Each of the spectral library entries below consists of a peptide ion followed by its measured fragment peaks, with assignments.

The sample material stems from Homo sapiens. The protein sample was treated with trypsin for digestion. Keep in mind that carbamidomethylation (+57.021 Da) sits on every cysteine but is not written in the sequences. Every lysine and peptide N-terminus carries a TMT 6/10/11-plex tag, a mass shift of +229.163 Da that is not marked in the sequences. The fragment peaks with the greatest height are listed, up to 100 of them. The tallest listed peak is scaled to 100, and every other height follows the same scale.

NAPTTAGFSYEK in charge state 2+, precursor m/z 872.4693
  (112.918,3)
  (132.142,3)
  (134.074,3)
  (136.076,4) = Y immonium
  (169.120,3)
  (169.134,12)
  (176.160,5)
  (188.159,3)
  (199.108,3) = internal PT
  (230.170,100) = intact tag
  (240.224,3)
  (262.151,5)
  (280.444,3)
  (313.243,4)
  (316.218,17) = a1
  (328.112,3)
  (344.213,91) = b1
  (376.277,39) = y1
  (387.256,41) = a2
  (393.234,4)
  (415.250,55) = b2
  (443.698,3)
  (505.318,11) = y2
  (585.352,4) = a4
  (597.265,3)
  (605.616,3)
  (613.345,3) = b4
  (626.404,3)
  (645.319,16)
  (668.382,11) = y3
  (713.443,3)
  (714.410,10) = b5
  (755.410,15) = y4
  (785.431,5) = b6
  (842.452,4) = b7
  (896.797,3)
  (902.479,5) = y5
  (959.503,6) = y6
  (960.501,18)
  (974.434,4)
  (990.534,4)
  (1031.528,3)
  (1077.556,3)
  (1130.493,5)
  (1132.581,5)
  (1233.685,3)
  (1329.698,6) = y10
  (1330.694,35)
  (1401.726,4)
  (1586.809,10)
  (1590.821,5)
Confidence in the match: very strong

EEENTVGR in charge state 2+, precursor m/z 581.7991
  (100.051,12)
  (112.087,41) = R-NH3 immonium
  (116.071,42)
  (140.351,11)
  (158.092,72) = y1-NH3
  (169.922,13)
  (175.119,100) = y1
  (188.160,15)
  (197.911,12)
  (215.114,25) = y2-NH3
  (230.170,91) = intact tag
  (232.141,18) = y2
  (248.181,57)
  (314.183,12) = y3-NH3
  (318.865,11)
  (331.215,23) = a1
  (345.118,11)
  (359.213,63) = b1
  (432.256,21) = y4
  (488.255,22) = b2
  (498.971,11)
  (546.303,22) = y5
  (617.298,55) = b3
  (675.346,42) = y6
  (731.341,97) = b4
  (788.366,26)
  (804.393,81) = y7
  (832.386,73) = b5
  (987.444,16)
  (990.461,33)
  (1004.460,83)
Confidence in the match: very strong